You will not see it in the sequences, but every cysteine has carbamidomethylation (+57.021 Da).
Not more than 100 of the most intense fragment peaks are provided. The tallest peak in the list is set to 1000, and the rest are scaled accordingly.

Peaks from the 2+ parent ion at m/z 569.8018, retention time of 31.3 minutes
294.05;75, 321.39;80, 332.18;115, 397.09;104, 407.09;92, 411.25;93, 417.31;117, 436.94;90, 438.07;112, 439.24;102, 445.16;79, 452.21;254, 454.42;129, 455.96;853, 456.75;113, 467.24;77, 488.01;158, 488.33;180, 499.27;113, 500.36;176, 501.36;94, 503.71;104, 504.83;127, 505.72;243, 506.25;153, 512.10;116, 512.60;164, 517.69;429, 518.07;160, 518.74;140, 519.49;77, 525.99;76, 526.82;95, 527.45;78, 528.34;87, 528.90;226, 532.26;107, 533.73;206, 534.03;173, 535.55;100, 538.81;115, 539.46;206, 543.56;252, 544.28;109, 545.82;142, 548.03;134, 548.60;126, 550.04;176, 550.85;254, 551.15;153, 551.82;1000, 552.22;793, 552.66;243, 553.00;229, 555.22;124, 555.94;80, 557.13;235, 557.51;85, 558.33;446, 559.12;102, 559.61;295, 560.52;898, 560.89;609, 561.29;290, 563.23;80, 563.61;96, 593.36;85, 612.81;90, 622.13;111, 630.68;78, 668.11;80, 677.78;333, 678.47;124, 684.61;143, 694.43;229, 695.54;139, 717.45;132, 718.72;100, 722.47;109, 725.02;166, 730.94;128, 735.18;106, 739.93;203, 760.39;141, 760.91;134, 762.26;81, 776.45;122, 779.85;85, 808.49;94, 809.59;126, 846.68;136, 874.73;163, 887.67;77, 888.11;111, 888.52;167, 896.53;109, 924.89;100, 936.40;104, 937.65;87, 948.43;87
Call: MAEILEAHPK [highly likely]
Formula: C50H83N13O15S; Mass error: +3.3 ppm; Matched intensity: 12%; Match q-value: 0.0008; Measured neutral mass: 1137.589 Da; Residues the ladder does not order: M1-A2, A7-K10
Peak annotations: 332.18 [b3]; 445.16 [b4]; 452.21 [y4]; 558.33 [b5]; 560.52 [precursor-H2O(2+)]; 694.43 [y6]; 936.40 [y8]

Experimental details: Taxon: Arabidopsis thaliana. Sample details: strain: Col-0; material: seedlings; time: 12 days growth; extract: Strep-Tactin affinity purification of TST-AGO1 complexes. Proteins were digested with trypsin. Fragment spectra were generated by CID and measured on Orbitrap Fusion. Fragment masses are of low resolution, good to about 0.5 m/z.